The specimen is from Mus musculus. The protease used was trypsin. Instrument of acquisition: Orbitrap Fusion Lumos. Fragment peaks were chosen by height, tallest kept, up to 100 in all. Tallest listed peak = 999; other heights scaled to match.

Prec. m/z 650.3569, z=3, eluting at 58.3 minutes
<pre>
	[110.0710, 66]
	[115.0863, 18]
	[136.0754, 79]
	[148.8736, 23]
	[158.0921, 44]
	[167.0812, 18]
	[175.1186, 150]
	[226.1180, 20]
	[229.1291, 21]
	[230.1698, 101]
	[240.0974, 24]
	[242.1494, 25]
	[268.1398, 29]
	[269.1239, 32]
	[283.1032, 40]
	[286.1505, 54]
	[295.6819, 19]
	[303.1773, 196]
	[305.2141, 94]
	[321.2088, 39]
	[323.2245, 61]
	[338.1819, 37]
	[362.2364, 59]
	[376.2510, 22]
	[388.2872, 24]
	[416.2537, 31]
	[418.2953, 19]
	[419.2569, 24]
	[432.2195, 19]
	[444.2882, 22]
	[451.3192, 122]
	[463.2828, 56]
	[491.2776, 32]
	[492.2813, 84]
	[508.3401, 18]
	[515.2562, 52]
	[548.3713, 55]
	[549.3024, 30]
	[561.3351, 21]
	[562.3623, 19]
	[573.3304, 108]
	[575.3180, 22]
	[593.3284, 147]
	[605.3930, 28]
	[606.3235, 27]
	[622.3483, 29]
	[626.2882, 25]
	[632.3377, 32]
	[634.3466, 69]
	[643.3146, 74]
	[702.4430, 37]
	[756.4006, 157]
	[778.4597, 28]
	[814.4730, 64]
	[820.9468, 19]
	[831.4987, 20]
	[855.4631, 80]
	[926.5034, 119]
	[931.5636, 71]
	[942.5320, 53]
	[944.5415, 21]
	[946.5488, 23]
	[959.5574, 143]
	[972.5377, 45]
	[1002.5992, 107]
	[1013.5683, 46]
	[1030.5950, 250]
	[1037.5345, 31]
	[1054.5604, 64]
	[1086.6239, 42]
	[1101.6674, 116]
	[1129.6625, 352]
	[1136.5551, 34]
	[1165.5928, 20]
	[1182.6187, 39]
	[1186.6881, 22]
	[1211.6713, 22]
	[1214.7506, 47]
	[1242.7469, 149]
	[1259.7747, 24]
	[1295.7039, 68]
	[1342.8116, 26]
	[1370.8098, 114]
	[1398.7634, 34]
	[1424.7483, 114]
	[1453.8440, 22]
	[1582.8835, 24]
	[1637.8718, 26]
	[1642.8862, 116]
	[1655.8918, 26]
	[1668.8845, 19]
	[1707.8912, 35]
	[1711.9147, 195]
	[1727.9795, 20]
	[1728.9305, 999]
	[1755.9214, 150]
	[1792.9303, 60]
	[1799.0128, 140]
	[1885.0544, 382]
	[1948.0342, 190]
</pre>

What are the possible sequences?
* (tmtpro)-RELQQAVLQM(ox)EQR (very strong, 99%)

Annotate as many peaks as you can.
y1+ = 175.12, y2+ = 303.18, y3+ = 432.22, b2++ = 295.68, b4+ = 831.50, b4++ = 416.25, b5+ = 959.56, b6+ = 1030.60, b7+ = 1129.66, b8+ = 1242.75, b9+ = 1370.81, y1-NH3+ = 158.09, y2-NH3+ = 286.15, y4-CH4SO+ = 515.26, y5-CH4SO+ = 643.31, y6-CH4SO+ = 756.40, y7-CH4SO+ = 855.46, y8-CH4SO+ = 926.50, y9-CH4SO+ = 1054.56, y10-CH4SO+ = 1182.62, y11-CH4SO+ = 1295.70, y12-CH4SO+ = 1424.75, b2-NH3+ = 573.33, b4-NH3+ = 814.47, b5-NH3+ = 942.53, b6-NH3+ = 1013.57, b10-CH4SO+ = 1453.84, b11-CH4SO+ = 1582.88, a2+ = 562.36, a5+ = 931.56, a6+ = 1002.60, a7+ = 1101.67, a8+ = 1214.75, a9+ = 1342.81, cleaved tag = 305.21

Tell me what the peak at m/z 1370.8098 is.
m/z 1370.8098 is b9+: the first 9 residues (RELQQAVLQ), charge 1+.

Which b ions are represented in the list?
b2, b4, b5, b6, b7, b8 and b9.